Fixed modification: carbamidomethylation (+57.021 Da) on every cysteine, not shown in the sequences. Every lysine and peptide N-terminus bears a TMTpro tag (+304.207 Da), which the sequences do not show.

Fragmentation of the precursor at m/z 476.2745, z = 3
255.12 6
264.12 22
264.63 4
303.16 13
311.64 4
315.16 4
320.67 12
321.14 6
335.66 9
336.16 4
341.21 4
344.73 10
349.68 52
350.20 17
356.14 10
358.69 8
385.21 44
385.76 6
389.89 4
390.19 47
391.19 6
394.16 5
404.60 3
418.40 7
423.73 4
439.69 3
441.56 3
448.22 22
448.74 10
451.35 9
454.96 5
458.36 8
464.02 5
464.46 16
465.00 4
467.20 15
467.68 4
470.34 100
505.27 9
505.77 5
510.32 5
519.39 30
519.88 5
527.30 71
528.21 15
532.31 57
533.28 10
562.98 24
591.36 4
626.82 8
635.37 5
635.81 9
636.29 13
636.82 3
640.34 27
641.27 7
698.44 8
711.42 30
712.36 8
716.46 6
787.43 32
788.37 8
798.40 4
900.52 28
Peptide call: LNPSALHSGAR [almost certain]
Modified residues: only the fixed ones
Monoisotopic mass: 1425.8013 Da
Share of listed intensity explained: 71%
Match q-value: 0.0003
Observed mass: 1425.802 Da
Order not shown by the fragments: none
Fragment assignments:
303.16  y3+
390.19  y4+
527.30  y5+
264.12  y5++
640.34  y6+
320.67  y6++
711.42  y7+
356.14  y7++
798.40  y8+
448.22  y9++
505.27  y10++
418.40  b1+
532.31  b2+
716.46  b4+
787.43  b5+
900.52  b6+
519.39  b7++
562.98  b8++
591.36  b9++
626.82  b10++
698.44  b4-H2O+
385.21  b5-H2O++
470.34  parent-H2O+++
391.19  y4+ isotope
528.21  y5+ isotope
533.28  b2+ isotope
641.27  y6+ isotope
712.36  y7+ isotope
788.37  b5+ isotope

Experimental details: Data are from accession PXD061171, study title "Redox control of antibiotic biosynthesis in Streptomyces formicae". This one is from Streptomyces formicae. Sample details: material: whole-cell biomass; medium: SFM agar; time: 5 days growth. Protease used: trypsin. Tandem mass spectra were obtained on Orbitrap Eclipse by means of CID fragmentation. Fragments were measured at unit resolution, so match them within 0.5 m/z.